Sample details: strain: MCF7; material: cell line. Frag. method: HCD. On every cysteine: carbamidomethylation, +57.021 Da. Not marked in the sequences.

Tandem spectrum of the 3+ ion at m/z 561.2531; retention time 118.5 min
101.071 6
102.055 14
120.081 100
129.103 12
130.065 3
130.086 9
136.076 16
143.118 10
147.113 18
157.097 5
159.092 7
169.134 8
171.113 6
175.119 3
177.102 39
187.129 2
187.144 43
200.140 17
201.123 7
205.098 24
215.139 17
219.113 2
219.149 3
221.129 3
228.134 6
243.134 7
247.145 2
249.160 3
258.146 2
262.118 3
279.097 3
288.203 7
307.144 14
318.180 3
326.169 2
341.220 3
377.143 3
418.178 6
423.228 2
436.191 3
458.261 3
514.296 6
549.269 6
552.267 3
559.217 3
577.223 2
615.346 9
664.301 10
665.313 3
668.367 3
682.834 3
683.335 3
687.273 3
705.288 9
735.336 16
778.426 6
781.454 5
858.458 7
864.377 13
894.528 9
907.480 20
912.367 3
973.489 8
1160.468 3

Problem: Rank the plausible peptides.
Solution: FGGDEAAGLEADLECK
Match probability: 99%
Also possible: nothing close

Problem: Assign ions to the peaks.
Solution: 147.113 [y1], 307.144 [y2], 436.191 [y3], 549.269 [y4], 664.301 [y5], 735.336 [y6], 864.377 [y7], 205.098 [b2], 262.118 [b3], 377.143 [b4], 577.223 [b6], 705.288 [b8], 129.103 [y1-H2O], 130.086 [y1-NH3], 418.178 [y3-H2O], 559.217 [b6-H2O], 687.273 [b8-H2O], 177.102 [a2], 143.118 [internal-GL-CO], 171.113 [internal-GL], 215.139 [internal-LE-CO], 243.134 [internal-LE], 102.055 [immonium E], 120.081 [immonium F]

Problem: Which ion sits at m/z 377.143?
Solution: The ion b4 accounts for m/z 377.143: the first 4 residues (FGGD), charge 1+.

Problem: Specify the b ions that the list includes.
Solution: b2, b3, b4, b6 and b8.

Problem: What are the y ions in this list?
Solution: y1, y2, y3, y4, y5, y6 and y7.